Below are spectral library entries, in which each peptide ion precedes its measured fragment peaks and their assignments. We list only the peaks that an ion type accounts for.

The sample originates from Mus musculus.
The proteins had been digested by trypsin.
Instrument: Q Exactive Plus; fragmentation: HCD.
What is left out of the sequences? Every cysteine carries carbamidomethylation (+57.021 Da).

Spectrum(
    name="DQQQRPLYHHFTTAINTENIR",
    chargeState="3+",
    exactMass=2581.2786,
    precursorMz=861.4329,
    ions=[
    (244.093,21,"b2+"),
    (285.134,17,"internal HF"),
    (288.203,37,"y2+"),
    (402.247,9,"y3+"),
    (583.787,19,"b9++"),
    (652.315,38,"b10++"),
    (656.319,10,"b5+"),
    (708.862,23,"y12++"),
    (725.848,24,"b11++"),
    (746.384,28,"y6+"),
    (767.378,14,"b12-H2O++"),
    (855.431,17,"prec-H2O+++"),
    (859.473,19,"y7+"),
    (930.498,24,"y8+"),
    (1001.516,9,"a8+"),
    (1029.509,32,"b8+"),
    (1031.546,33,"y9+"),
    (1132.594,76,"y10+"),
    (1148.570,10,"b9-H2O+"),
    (1166.567,100,"b9+"),
    (1279.665,86,"y11+"),
    (1416.723,13,"y12+")
]
)
Estimated confidence: confident